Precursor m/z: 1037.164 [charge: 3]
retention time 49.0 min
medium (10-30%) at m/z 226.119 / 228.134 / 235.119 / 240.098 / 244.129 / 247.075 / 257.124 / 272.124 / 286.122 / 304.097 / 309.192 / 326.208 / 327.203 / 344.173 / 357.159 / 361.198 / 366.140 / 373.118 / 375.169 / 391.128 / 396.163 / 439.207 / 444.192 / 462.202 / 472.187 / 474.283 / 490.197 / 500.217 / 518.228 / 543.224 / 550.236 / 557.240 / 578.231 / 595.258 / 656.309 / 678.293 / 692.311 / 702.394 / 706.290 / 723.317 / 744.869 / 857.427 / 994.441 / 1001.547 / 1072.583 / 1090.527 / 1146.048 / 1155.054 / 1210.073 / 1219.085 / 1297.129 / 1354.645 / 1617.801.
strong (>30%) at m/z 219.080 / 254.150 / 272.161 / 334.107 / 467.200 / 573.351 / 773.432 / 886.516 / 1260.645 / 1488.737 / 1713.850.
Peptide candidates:
1. ALSMDGVQQANSGHPGAPMGMADIAEVLWR (prob. 90%)
Modifications: none | Explained intensity: 69% | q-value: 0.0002 | From protein: Transketolase (tkt, A0A7U6FQ80)
Fragment matches: 219.080: internal-SM; 226.119: internal-PGA; 228.134: internal-VQ; 235.119: internal-HP; 247.075: internal-MD; 254.150: b3-H2O; 257.124: internal-QQ; 272.124: internal-DGV; 272.161: b3; 286.122: internal-PMG; 304.097: internal-MDG; 334.107: internal-SMD; 344.173: y2-NH3; 357.159: internal-GAPM; 361.198: y2; 391.128: internal-SMDG; 396.163: internal-NSGH; 474.283: y3; 500.217: b5-H2O; 518.228: b5; 557.240: b6-H2O; 573.351: y4; 656.309: b7-H2O; 702.394: y5; 744.869: y13++; 773.432: y6; 857.427: y16++; 886.516: y7; 1001.547: y8; 1072.583: y9; 1090.527: y21++; 1146.048: y22-NH3++; 1210.073: y23-NH3++; 1260.645: y11; 1488.737: y13; 1713.850: y16

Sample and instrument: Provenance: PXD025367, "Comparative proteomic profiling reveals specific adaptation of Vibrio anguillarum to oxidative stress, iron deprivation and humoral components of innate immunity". The sample analysed here came from Vibrio anguillarum. Digested with trypsin. For these measurements the instrument was Q Exactive and fragmentation was done by HCD.